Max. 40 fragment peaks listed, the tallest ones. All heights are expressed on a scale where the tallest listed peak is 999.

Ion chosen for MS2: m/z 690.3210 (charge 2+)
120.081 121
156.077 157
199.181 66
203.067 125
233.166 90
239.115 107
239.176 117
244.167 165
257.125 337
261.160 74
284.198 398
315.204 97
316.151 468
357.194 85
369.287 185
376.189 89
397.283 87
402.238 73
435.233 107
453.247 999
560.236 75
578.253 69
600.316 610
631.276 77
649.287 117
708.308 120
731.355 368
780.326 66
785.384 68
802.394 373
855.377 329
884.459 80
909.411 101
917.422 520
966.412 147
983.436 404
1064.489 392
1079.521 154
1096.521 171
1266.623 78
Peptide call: SDIFDAMFPVTH
Posterior probability: 99%
Modified residues: none | Molecular formula: C63H90N14O19S | Monoisotopic mass: 1378.6227 Da | Matched intensity: 65% | Cleavages seen: 9 of 11 | Protein match: cAMP-dependent protein kinase type I-beta regulatory subunit (PRKAR1B, P31321) | Residues: 147-158 | Neutral mass: 1378.627 Da
Ion assignments:
m/z 120.081: Imm-F
m/z 156.077: y1
m/z 203.067: b2
m/z 233.166: internal IF-CO
m/z 239.115: y2-H2O
m/z 257.125: y2
m/z 261.160: internal IF
m/z 316.151: b3
m/z 376.189: internal DIF
m/z 435.233: y4-H2O
m/z 453.247: y4
m/z 560.236: b5-H2O
m/z 578.253: b5
m/z 600.316: y5
m/z 631.276: b6-H2O
m/z 649.287: b6
m/z 731.355: y6
m/z 780.326: b7
m/z 802.394: y7
m/z 917.422: y8
m/z 1064.489: y9

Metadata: The sample material stems from Homo sapiens. Fragmentation | HCD.